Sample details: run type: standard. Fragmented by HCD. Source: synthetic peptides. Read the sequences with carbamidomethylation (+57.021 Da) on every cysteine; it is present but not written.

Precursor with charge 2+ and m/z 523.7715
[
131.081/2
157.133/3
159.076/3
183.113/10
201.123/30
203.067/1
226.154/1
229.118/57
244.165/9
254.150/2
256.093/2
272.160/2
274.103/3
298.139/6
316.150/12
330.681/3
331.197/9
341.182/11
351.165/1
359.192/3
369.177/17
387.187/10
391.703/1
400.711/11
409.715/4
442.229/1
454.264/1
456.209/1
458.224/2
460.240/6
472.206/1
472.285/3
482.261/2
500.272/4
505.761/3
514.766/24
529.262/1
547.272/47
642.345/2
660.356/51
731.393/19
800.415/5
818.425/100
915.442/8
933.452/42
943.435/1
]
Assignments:
mz,ion
818.425,y8
229.118,b2
660.356,y6
547.272,y5
933.452,y9
201.123,a2
514.766,precursor-H2O++
731.393,y7
369.177,b4-H2O
316.150,b3
400.711,y8-H2O++
387.187,b4
331.197,y3
244.165,y2
915.442,y9-H2O
460.240,y4
298.139,b3-H2O
800.415,y8-H2O
409.715,y8++
500.272,b5
159.076,internal SA
359.192,a4
274.103,internal DSA
330.681,y6++
458.224,y9-H2O++
272.160,internal SAL
482.261,b5-H2O
256.093,internal DSA-H2O
642.345,y6-H2O
131.081,internal SA-CO
254.150,internal SAL-H2O
442.229,y4-H2O
226.154,y2-H2O
203.067,internal DS
529.262,y5-H2O
Plausible peptides:
1) LDSALSESPK (very high)
Mods: none
Molecular formula: C44H75N11O18
Calculated monoisotopic mass: 1045.5292 Da
Precursor error: -0.7 ppm
Matched intensity: 93%
Precursor neutral mass: 1045.528 Da
Residues the ladder does not order: P9-K10